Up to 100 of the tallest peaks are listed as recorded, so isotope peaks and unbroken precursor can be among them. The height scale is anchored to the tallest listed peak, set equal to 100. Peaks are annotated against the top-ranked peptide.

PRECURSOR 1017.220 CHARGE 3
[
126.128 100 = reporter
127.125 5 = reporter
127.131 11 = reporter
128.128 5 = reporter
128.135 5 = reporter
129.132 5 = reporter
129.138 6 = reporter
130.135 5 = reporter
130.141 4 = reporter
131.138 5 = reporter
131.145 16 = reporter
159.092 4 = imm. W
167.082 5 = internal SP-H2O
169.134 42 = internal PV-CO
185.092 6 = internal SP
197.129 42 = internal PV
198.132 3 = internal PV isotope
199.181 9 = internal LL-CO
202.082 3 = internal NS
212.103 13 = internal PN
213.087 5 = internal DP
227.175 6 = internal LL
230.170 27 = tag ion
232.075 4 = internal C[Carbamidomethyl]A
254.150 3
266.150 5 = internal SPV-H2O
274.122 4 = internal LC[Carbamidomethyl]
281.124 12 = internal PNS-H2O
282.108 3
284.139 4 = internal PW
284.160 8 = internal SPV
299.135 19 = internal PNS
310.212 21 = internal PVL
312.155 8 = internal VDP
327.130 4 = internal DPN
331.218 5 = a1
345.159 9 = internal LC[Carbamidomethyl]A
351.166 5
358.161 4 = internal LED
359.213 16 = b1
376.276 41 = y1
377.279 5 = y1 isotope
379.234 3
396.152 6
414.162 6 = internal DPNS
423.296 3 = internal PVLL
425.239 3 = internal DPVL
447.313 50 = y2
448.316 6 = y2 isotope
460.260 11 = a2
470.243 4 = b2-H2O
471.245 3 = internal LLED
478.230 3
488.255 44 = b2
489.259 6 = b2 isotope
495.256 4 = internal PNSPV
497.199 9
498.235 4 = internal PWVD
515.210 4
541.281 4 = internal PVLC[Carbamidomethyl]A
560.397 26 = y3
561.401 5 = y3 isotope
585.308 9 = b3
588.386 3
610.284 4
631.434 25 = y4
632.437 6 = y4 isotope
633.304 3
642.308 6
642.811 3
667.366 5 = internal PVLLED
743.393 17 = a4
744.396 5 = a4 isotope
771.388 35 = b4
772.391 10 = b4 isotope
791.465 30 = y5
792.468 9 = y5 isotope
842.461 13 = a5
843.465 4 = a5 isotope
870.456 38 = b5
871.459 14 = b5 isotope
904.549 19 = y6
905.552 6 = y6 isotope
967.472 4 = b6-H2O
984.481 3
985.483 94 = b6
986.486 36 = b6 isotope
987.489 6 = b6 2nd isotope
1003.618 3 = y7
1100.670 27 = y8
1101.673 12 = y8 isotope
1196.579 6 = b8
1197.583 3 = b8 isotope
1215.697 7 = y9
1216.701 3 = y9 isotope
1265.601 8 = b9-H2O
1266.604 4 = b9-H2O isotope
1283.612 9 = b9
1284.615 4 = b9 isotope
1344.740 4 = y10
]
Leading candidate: [TMT6plex]-EEPWVDPNSPVLLEDPVLC[Carbamidomethyl]ALAK[TMT6plex], near certain, 99%
PTMs: a TMT 6/10/11-plex tag on the N-terminus, carbamidomethylation on C19 and a TMT 6/10/11-plex tag on K23 | Elemental formula: C133[13C]8H223N29[15N]2O41S | Calculated mass: 3048.6248 Da | Share of listed intensity explained: 95% | Backbone bonds with an ion: 18 of 22 | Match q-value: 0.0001 | Measured neutral mass: 3048.638 Da | Order not shown by the fragments: P7-N8, P10-L13

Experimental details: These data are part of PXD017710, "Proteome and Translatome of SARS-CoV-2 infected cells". Sample origin: Homo sapiens. Conditions of this sample: run type: fraction series; material: cells; fraction: 3. Enzyme: trypsin. The spectra come from Q Exactive HF, and fragmentation was by HCD.